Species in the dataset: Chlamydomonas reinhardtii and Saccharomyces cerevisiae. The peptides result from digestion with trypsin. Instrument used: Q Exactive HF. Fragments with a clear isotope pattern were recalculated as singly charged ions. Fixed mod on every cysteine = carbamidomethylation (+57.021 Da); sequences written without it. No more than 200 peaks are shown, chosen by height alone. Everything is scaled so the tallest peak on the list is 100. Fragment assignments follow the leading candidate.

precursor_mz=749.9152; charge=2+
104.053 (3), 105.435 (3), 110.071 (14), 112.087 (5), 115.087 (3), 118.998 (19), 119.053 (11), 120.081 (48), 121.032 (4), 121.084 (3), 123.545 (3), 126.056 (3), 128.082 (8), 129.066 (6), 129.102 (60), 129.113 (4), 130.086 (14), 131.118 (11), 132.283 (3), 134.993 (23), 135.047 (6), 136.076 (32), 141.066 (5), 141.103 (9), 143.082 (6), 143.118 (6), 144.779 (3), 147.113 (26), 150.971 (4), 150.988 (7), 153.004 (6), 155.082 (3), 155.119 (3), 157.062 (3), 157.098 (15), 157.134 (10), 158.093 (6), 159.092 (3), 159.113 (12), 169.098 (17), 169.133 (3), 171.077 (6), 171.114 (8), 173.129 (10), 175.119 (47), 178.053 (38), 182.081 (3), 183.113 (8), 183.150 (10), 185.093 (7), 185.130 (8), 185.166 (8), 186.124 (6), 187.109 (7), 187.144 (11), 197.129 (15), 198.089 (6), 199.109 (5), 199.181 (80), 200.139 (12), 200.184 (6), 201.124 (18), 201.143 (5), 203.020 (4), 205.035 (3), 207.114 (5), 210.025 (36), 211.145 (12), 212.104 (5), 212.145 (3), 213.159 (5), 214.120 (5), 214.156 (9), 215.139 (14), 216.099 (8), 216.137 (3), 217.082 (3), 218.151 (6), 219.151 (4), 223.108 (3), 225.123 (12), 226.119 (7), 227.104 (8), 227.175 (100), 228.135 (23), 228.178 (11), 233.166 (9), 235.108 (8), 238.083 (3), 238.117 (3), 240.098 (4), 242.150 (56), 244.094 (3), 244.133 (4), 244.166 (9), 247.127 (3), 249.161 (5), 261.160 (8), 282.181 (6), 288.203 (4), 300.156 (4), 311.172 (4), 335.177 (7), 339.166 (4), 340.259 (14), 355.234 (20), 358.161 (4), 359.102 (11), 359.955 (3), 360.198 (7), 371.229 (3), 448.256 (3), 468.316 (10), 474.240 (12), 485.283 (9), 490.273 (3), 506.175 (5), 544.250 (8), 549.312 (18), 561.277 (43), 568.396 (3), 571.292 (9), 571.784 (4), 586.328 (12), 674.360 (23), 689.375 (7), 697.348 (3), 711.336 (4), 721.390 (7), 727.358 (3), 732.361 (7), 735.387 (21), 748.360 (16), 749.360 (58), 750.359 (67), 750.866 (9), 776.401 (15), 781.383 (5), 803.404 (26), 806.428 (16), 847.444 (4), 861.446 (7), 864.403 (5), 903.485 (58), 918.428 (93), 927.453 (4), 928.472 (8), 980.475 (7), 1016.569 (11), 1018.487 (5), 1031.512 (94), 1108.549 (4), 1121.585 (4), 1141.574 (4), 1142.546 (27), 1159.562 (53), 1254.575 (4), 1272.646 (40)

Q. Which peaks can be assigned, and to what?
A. 227.175 = b2; 1031.512 = y9; 918.428 = y8; 199.181 = a2; 1159.562 = y10; 175.119 = y1; 561.277 = y5; 1272.646 = y11; 1142.546 = y10-NH3; 803.404 = y7; 674.360 = y6; 355.234 = int. LIQ; 340.259 = b3; 474.240 = y4; 228.178 = b2 M+1; 468.316 = b4; 571.292 = y10-H2O^2; 544.250 = y5-NH3; 360.198 = y3; 158.093 = y1-NH3; 200.184 = a2 M+1; 112.087 = Imm-R-NH3; 1141.574 = y10-H2O; 129.113 = Imm-R; 571.784 = y10-NH3^2; 358.161 = int. IDE

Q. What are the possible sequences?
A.
1. LLIQIDELSNGQR | near certain

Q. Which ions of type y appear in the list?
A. y1, y3, y4, y5, y6, y7, y8, y9, y10 and y11.

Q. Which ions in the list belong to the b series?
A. b2, b3 and b4.

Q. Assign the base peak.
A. Peak at m/z 227.175, assigned b2: the first 2 residues (LL), charge 1+.

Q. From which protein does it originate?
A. Structural maintenance of chromosomes protein 1 (SMC1, P32908, Saccharomyces cerevisiae), residues 692 to 704.